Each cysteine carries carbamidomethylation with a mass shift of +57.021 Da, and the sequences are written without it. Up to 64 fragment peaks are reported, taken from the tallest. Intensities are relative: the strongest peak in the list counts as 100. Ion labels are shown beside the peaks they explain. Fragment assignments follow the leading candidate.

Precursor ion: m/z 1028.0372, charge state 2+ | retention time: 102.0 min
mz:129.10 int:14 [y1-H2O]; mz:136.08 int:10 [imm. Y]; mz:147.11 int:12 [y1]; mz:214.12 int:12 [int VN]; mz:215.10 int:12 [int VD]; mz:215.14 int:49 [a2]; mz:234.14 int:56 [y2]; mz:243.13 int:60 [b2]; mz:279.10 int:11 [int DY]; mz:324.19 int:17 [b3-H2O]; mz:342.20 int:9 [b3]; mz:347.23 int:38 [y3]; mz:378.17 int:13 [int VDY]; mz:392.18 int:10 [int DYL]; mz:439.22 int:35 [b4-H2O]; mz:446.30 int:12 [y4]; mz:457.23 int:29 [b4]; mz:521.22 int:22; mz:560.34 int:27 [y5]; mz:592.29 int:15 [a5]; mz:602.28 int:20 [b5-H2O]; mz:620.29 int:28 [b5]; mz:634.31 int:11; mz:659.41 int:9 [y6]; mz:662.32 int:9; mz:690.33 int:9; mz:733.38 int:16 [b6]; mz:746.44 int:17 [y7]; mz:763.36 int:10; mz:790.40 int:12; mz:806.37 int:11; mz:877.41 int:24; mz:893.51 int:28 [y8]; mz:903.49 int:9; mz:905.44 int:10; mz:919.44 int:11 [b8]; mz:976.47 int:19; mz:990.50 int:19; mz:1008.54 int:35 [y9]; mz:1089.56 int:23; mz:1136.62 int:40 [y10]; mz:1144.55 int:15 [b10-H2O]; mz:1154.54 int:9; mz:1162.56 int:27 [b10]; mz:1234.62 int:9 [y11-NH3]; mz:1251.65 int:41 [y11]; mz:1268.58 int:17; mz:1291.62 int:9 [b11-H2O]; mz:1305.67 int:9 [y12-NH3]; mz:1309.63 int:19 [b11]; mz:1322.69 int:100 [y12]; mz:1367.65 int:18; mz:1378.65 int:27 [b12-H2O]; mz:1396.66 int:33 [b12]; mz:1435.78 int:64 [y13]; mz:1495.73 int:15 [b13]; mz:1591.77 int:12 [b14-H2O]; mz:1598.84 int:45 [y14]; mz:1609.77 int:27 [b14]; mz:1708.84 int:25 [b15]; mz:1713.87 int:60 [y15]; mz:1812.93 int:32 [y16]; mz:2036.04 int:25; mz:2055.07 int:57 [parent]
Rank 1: ELVDYLADKDFSVNVISK - firm, 99%
PTMs: none; Elemental formula: C93H147N21O31; Mass error: +1.3 ppm; Bond coverage: 16 of 17; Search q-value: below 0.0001; Residues the ladder does not order: E1-L2

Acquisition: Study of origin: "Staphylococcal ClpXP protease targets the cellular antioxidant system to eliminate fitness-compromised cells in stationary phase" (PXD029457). The sample material stems from Staphylococcus aureus. Protease for the digest: trypsin. The spectra were recorded on Orbitrap Fusion Lumos.